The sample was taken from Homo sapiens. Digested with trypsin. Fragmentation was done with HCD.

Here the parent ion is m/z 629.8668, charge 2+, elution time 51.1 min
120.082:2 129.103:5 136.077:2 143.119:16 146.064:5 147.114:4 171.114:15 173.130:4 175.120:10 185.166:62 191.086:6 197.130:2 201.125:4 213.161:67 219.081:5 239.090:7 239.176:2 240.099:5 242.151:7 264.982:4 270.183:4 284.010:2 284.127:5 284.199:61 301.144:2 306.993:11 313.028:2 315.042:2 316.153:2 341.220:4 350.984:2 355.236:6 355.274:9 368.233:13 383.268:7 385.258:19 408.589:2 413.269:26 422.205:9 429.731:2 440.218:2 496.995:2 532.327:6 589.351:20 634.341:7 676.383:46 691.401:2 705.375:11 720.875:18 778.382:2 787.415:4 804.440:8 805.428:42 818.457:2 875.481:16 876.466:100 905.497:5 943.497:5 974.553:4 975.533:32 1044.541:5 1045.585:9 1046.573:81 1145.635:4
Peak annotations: 175.120 -> y(1); 385.258 -> y(3); 532.327 -> y(4); 589.351 -> y(5); 676.383 -> y(6); 805.428 -> y(7); 876.466 -> y(8); 975.533 -> y(9); 1046.573 -> y(10); 1145.635 -> y(11); 213.161 -> b(2); 284.199 -> b(3); 383.268 -> b(4); 368.233 -> y(3)-17; 787.415 -> y(7)-18; 429.731 -> y(8)-18^2; 185.166 -> a(2); 355.274 -> a(4); 143.119 -> internal VA-28; 171.114 -> internal VA; 242.151 -> internal AVA; 270.183 -> internal VAV; 341.220 -> internal VAVA; 120.082 -> imm F
Best match: LVAVAQ[Deamidated]SGFPLR
Chance of being right: 0.99
Theoretical neutral mass: 1257.7081 Da
Explained intensity: 74%
Bond coverage: 10 of 11
Source protein: RalBP1-associated Eps domain-containing protein 1 (REPS1, Q96D71)
Position in protein: 75-86
Stretches of unproven order: P10-L11